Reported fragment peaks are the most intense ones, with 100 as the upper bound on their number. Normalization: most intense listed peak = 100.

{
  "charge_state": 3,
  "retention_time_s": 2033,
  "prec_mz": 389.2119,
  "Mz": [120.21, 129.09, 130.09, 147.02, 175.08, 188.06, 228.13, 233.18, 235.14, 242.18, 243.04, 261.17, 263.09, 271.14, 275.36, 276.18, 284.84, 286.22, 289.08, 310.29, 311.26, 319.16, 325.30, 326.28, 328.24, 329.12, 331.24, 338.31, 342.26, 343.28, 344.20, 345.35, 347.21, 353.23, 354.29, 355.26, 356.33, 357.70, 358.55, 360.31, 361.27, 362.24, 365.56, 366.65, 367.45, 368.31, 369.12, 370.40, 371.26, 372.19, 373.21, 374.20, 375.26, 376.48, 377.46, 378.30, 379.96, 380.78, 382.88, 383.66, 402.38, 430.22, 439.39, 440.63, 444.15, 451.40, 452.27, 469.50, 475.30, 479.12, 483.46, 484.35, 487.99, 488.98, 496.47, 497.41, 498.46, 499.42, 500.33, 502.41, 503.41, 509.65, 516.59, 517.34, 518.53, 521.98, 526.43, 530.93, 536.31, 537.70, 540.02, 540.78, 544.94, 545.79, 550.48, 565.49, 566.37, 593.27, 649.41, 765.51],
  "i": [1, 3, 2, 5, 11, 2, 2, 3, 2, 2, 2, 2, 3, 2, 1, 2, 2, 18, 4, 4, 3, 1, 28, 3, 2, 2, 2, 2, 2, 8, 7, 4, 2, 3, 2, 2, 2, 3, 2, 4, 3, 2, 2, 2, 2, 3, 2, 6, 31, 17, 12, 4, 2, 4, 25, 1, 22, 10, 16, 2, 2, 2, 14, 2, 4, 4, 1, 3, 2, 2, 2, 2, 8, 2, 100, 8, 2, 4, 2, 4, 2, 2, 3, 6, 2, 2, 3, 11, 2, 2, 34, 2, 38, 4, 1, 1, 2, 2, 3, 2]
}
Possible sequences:
1. SSNLN[Deamidated]FINKK (prob. 99%)
Explained intensity: 43%; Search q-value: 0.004
Peaks accounted for: 502.41 y4 | 649.41 y5 | 325.30 y5^2 | 382.88 y6^2 | 439.39 y7^2 | 496.47 y8^2 | 540.02 y9^2 | 175.08 b2 | 289.08 b3 | 517.34 b5 | 371.26 y3-18 | 530.93 y9-18^2 | 261.17 a3 | 518.53 b5 iso1

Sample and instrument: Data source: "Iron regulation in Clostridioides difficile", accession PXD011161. Sample source (organism): Clostridioides difficile 050-P50-2011. Conditions of this sample: material: cells (cytoplasmic proteome); genotype: wild type; treatment: low iron; dose: 0.2 µM iron; time: exponential growth phase; medium: Clostridium difficile minimal medium (CDMM). Enzymatic digestion was performed using trypsin. Precursors were fragmented using CID; instrument: LTQ Orbitrap Elite. The fragment scans are low resolution (about ±0.5 m/z).